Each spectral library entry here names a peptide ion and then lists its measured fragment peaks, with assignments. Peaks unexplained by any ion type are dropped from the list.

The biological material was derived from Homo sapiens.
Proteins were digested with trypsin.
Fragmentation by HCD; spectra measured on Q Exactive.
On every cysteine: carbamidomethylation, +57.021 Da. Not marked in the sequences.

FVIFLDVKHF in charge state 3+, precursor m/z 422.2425
166.09 8 y1
185.17 26 VI-CO internal
213.16 15 VI internal
219.15 100 a2
228.17 1 VK internal
233.17 95 IF-CO internal
247.14 22 b2
261.16 39 IF internal
265.66 5 y4^2
266.16 9 KH internal
285.14 17 y2-H2O
303.15 94 y2
323.17 4 y5^2
328.19 4 LDV internal
343.20 4 DVK internal
360.23 8 b3
365.23 4 VKH internal
376.19 4 FLD internal
379.71 11 y6^2
431.24 30 y3
453.25 7 y7^2
456.28 6 LDVK internal
475.26 4 FLDV internal
480.26 7 DVKH internal
509.79 5 y8^2
530.31 23 y4
627.32 1 y5-H2O
645.34 51 y5
740.41 7 y6-H2O
758.42 43 y6
887.48 2 y7-H2O
905.49 23 y7
Certainty: 0.99

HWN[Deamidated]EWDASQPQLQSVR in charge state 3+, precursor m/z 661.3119
158.09 3 y1-NH3
159.08 4 AS internal
159.09 13 imm(W)
175.12 12 y1
187.07 2 DA internal
198.09 2 SQ-H2O internal
198.12 3 QP-CO internal
216.10 7 SQ internal
226.12 12 QP internal
242.15 2 QL internal
274.19 3 y2
296.15 6 a2
302.12 6 WN[Deamidated] internal
324.15 16 b2
339.20 3 PQL internal
361.22 13 y3
373.15 2 WDA internal
377.65 2 b5^2
405.73 5 y7-NH3^2
414.24 24 y7^2
431.16 2 WN[Deamidated]E internal
439.17 6 b3
467.26 2 QPQL internal
469.26 4 y8-H2O^2
472.25 3 y4-NH3
489.28 16 y4
505.20 2 b8-H2O^2
550.21 8 b4-H2O
568.22 18 b4
602.36 24 y5
713.40 5 y6-NH3
726.30 3 a5
730.42 12 y6
754.29 11 b5
810.45 5 y7-NH3
827.47 100 y7
851.32 2 b6-H2O
869.32 20 b6
912.37 2 a7
938.50 4 y8-NH3
940.36 11 b7
955.53 3 y8
1009.38 8 b8-H2O
1027.39 4 b8
1042.57 4 y9
1137.45 3 b9-H2O
1155.45 8 b9
Certainty: 0.99

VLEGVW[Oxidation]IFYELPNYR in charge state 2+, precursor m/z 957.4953
136.08 27 imm(Y)
159.09 34 imm(W)
175.12 25 y1
185.17 38 a2
187.07 10 EG internal
213.16 31 b2
215.14 6 LE-CO internal
243.14 15 LE internal
286.14 18 EGV internal
288.17 5 W[Oxidation]I-CO internal
293.11 5 YE internal
300.15 18 LEG internal
314.21 6 a3
316.17 11 W[Oxidation]I internal
338.18 13 y2
342.21 5 b3
359.17 12 GVW[Oxidation] internal
371.23 11 a4
399.22 22 b4
488.21 5 EGVW[Oxidation] internal
532.25 18 y4-NH3
549.28 64 y4
662.36 40 y5
699.84 11 y10-H2O^2
791.40 18 y6
954.47 51 y7
1101.54 100 y8
1214.62 59 y9
1416.70 76 y10
1572.78 15 y12
Certainty: 0.90

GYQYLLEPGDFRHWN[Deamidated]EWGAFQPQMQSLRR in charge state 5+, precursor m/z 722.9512
136.08 91 imm(Y)
159.09 21 imm(W)
175.12 13 y1
193.10 98 a2
199.18 20 LL-CO internal
215.14 15 LE-CO internal
221.09 29 b2
227.18 17 LL internal
243.13 17 LE internal
249.16 37 YL-CO internal
264.14 12 YQ-CO internal
277.16 36 YL internal
292.13 15 YQ internal
349.15 34 b3
390.24 9 YLL internal
405.21 10 QYL internal
508.28 26 y8^2
512.21 11 b4
645.84 11 y10^2
709.87 29 y12^2
710.37 30 y12^2 isotope
802.91 29 y13^2
803.41 32 y13^2 isotope
825.74 62 y19^3
864.08 13 y20^3
864.41 26 y20^3 isotope
867.43 61 b7
883.08 12 y21^3
915.44 100 y22^3
924.95 17 y15^2
925.45 21 y15^2 isotope
958.46 14 y23^3
996.15 16 y24^3
998.52 13 y8-NH3
Certainty: 0.85